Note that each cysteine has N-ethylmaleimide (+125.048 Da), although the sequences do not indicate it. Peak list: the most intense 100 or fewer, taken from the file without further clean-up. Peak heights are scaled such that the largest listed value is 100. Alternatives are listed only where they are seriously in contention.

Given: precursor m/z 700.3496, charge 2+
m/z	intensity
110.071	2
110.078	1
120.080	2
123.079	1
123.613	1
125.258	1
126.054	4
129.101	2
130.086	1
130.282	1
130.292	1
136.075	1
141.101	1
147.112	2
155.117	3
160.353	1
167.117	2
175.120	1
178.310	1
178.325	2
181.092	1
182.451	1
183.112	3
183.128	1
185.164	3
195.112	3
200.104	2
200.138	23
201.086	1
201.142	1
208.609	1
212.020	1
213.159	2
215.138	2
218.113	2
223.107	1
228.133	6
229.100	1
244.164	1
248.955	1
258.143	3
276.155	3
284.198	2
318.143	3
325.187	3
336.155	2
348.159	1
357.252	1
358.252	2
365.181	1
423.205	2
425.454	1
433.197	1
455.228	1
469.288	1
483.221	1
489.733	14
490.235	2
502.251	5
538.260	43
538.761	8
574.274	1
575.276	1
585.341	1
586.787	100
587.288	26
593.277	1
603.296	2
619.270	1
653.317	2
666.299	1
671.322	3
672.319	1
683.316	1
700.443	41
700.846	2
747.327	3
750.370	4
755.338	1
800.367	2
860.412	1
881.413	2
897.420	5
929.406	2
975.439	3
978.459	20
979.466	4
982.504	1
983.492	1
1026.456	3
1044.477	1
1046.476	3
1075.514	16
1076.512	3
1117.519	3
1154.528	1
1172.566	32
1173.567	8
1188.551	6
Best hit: NIPPPMFTPEEK (0.99)
Modifications: none; Calculated mass: 1398.6853 Da; Precursor mass error: -0.5 ppm; Explained intensity: 70%; Cleavages seen: 9 of 11; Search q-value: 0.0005; Protein: NADH dehydrogenase [ubiquinone] 1 beta subcomplex subunit 9 (FGENESH: predicted gene_12.222, A0A061ATK7); Residues whose order the peaks leave open: N1-I2, P9-E10
Matched peaks: imm. F = 120.080 | y1-H2O = 129.101 | y1-NH3 = 130.086 | y1 = 147.112 | int PP-CO = 167.117 | int PP = 195.112 | a2 = 200.138 | a2 isotope = 201.142 | b2 = 228.133 | int PM = 229.100 | y2-H2O = 258.143 | y2 = 276.155 | b3 = 325.187 | int PPPM = 423.205 | y8^2 = 489.733 | y8^2 isotope = 490.235 | y4 = 502.251 | y9^2 = 538.260 | y9^2 isotope = 538.761 | y10^2 = 586.787 | y10^2 isotope = 587.288 | y5 = 603.296 | int PPPMFT = 671.322 | y6 = 750.370 | y7 = 881.413 | y8 = 978.459 | y8 isotope = 979.466 | y9 = 1075.514 | y9 isotope = 1076.512 | y10 = 1172.566 | y10 isotope = 1173.567

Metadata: Species in the dataset: Yarrowia lipolytica and Rhodotorula toruloides. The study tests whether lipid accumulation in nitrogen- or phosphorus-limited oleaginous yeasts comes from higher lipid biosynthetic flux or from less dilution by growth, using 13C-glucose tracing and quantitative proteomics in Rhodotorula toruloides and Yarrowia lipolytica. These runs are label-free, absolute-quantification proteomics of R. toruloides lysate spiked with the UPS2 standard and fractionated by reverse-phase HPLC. Conditions of this sample: strain: IFO0880; material: cells; method: label-free data-dependent acquisition, Orbitrap Fusion Lumos. Proteolysis: trypsin. The method of fragmentation was HCD.